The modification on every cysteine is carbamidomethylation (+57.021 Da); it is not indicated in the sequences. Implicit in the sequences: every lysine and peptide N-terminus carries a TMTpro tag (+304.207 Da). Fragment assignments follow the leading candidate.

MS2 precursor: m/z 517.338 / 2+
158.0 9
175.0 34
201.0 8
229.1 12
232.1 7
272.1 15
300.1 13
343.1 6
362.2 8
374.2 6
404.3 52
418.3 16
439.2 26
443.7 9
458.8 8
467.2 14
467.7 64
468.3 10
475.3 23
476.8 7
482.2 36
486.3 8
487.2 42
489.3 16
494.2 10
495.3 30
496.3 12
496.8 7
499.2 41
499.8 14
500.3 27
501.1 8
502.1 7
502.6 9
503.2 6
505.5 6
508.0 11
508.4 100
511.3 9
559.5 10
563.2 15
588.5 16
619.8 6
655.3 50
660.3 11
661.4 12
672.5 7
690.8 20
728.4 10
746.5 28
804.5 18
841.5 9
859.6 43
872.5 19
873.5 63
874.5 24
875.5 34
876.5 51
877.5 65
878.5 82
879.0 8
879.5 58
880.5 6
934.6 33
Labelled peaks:
158.0	y1-NH3
175.0	y1
362.2	b1
475.3	b2
508.4	p-H2O²⁺
559.5	y5
588.5	b3
672.5	y6
728.4	b5-H2O
746.5	b5
841.5	b6-H2O
859.6	b6
Best match: GIIGTLR
Probability correct: 55%
Lower-ranked matches: GLLGTIR, 25%; GLLTGLR, 10%; LGLSALR, 5%
Observed mass: 1032.661 Da

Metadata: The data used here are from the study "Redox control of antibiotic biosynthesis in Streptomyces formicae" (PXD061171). organism=Streptomyces formicae. Digestion was done with trypsin. Instrument used: Orbitrap Eclipse. Fragmentation used: CID. Fragment m/z values are accurate only to about 0.5.